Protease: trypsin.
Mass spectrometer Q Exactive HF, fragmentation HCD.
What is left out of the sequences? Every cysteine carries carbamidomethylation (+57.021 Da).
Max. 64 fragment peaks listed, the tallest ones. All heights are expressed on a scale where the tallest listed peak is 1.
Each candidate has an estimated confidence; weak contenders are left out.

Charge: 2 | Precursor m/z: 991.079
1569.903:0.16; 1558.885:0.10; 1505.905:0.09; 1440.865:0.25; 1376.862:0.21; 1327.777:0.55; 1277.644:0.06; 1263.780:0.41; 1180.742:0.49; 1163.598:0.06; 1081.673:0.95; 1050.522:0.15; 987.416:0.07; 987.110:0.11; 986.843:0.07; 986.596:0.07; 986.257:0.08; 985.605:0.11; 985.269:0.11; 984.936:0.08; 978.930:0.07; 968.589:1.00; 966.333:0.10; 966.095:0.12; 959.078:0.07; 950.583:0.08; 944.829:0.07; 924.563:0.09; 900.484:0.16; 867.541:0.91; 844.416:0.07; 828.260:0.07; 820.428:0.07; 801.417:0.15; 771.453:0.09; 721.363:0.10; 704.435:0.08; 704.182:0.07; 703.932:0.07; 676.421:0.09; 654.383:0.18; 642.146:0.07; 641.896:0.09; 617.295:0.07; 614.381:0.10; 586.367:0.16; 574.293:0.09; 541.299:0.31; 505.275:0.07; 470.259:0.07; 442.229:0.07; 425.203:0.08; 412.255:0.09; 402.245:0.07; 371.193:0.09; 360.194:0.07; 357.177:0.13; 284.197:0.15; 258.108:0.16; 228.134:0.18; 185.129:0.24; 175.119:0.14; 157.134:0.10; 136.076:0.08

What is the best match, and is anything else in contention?
ALVQEIM[Oxidation]VITPAIANLIR
Posterior probability: 99%

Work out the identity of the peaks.
157.134 a2, 175.119 y1, 185.129 b2, 228.134 int(VQ), 258.108 int(QE), 284.197 b3, 357.177 int(VQE), 360.194 int(IM[Oxidation]V), 371.193 int(QEI), 412.255 b4, 470.259 int(LVQE), 541.299 b5, 586.367 y5, 654.383 b6, 801.417 b7, 867.541 y8, 900.484 b8, 950.583 y9-H2O, 959.078 parent-CH4SO++, 968.589 y9, 1081.673 y10, 1180.742 y11, 1263.780 y12-CH4SO, 1327.777 y12, 1376.862 y13-CH4SO, 1440.865 y13, 1505.905 y14-CH4SO, 1569.903 y14
Likely interfering peptide: IAEPYAQALIGLAQQQNLTEVFGDNLR (3+, m/z 991.52): 402.245 y3, 574.293 y5, 721.363 y6, 820.428 y7, 844.416 b8, 1050.522 y9, 1163.598 y10, 1277.644 y11